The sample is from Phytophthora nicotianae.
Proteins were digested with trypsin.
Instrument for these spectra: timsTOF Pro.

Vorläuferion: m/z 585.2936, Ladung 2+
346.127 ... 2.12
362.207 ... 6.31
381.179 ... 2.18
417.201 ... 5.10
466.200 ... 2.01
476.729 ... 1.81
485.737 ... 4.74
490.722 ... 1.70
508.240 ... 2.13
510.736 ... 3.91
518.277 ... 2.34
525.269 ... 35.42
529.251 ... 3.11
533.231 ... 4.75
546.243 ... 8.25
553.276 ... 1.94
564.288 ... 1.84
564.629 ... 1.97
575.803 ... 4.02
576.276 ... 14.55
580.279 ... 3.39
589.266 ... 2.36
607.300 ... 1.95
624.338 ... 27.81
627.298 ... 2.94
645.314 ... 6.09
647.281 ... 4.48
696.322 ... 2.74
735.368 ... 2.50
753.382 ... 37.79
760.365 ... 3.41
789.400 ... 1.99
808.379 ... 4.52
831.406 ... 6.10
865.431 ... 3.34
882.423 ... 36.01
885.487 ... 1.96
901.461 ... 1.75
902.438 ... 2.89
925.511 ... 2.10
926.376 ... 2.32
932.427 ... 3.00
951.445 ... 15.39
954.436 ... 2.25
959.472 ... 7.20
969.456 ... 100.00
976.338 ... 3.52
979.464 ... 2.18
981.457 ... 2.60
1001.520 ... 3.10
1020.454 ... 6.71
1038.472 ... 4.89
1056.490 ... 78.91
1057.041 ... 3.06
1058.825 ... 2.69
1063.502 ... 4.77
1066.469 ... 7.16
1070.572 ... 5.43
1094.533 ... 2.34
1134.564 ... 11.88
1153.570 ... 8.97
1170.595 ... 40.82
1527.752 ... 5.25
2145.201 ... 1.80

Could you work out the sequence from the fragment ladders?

From precursor m/z 585.2936 and charge 2+, the neutral mass comes to 1168.573 Da.

Reading the y ions from the C-terminus, with water plus a proton (19.018) as the start:
y? 362.207: +343.189 = a gap (residues unknown)
y? 525.269: +163.062 = Y
y? 624.338: +99.069 = V
y? 753.382: +129.044 = E
y? 882.423: +129.041 = E
y? 969.456: +87.033 = S
y? 1056.490: +87.034 = S
The gap from the last y ion to the whole peptide (MH+) is 113.09, which corresponds to L/I

b series, N-terminal residue first, counted from a proton (1.007):
b? 417.201: +416.194 = a gap (residues unknown)
b? 546.243: +129.042 = E
b? 645.314: +99.071 = V
b? 808.379: +163.065 = Y
Last b -> MH+ - H2O (whole peptide): 343.19 = a gap (residues unknown)

What the steps support is LSSEEVY[gap 343.189]; they leave the rest open. Leu and Ile weigh the same, so both are written L.

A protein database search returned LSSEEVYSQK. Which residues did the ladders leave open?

- SQK: calculated 343.186, observed 343.189
Total: 1168.561 Da calculated, 1168.573 Da from the precursor.

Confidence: 0.99
Ion assignments:
346.127  int SEE
362.207  y3
417.201  b4
508.240  y4-NH3
525.269  y4
546.243  b5
624.338  y5
627.298  b6-H2O
645.314  b6
735.368  y6-H2O
753.382  y6
808.379  b7
882.423  y7
951.445  y8-H2O
969.456  y8
1038.472  y9-H2O
1056.490  y9